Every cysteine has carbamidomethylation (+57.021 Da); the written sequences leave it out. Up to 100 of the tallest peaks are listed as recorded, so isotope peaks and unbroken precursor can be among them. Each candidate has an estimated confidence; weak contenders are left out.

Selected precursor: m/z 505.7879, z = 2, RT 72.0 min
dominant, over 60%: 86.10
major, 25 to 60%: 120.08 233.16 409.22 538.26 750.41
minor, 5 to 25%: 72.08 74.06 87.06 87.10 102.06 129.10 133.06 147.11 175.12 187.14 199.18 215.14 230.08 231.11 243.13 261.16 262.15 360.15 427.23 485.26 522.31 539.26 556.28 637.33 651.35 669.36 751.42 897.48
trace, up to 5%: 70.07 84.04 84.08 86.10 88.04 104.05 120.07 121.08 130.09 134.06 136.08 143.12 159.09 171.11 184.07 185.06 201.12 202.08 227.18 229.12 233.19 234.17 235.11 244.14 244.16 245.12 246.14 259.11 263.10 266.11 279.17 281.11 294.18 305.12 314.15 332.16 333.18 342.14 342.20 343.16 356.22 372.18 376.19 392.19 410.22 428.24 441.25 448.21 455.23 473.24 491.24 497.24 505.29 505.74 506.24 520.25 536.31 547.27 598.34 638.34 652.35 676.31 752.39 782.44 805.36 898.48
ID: LFIDLFSR (99%)
Mods: none | Matched intensity: 52% | Bond coverage: 7 of 7 | Organism: Psylliodes chrysocephalus | Measured neutral mass: 1009.561 Da | Order taken from the database: none
Annotated peaks:
| m/z | ion |
|---|---|
| 86.10 | imm. L/I |
| 87.10 | imm. L/I iso1 |
| 88.04 | imm. D |
| 120.08 | imm. F |
| 121.08 | imm. F iso1 |
| 175.12 | y1 |
| 201.12 | int(ID-CO) |
| 229.12 | int(ID) |
| 233.16 | a2 |
| 234.17 | a2 iso1 |
| 235.11 | int(FS) |
| 245.12 | y2-NH3 |
| 261.16 | b2 |
| 262.15 | y2 |
| 342.20 | int(IDL) |
| 376.19 | int(FID) |
| 392.19 | y3-NH3 |
| 409.22 | y3 |
| 410.22 | y3 iso1 |
| 522.31 | y4 |
| 637.33 | y5 |
| 638.34 | y5 iso1 |
| 750.41 | y6 |
| 751.42 | y6 iso1 |
| 897.48 | y7 |
| 898.48 | y7 iso1 |

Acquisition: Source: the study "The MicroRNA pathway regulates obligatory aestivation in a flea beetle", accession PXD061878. Sample organism: Psylliodes chrysocephalus. Experimental condition: material: whole body, adult females (pool of 4). Proteins were proteolysed with trypsin. The measurements used Q Exactive as the mass spectrometer and HCD for fragmentation.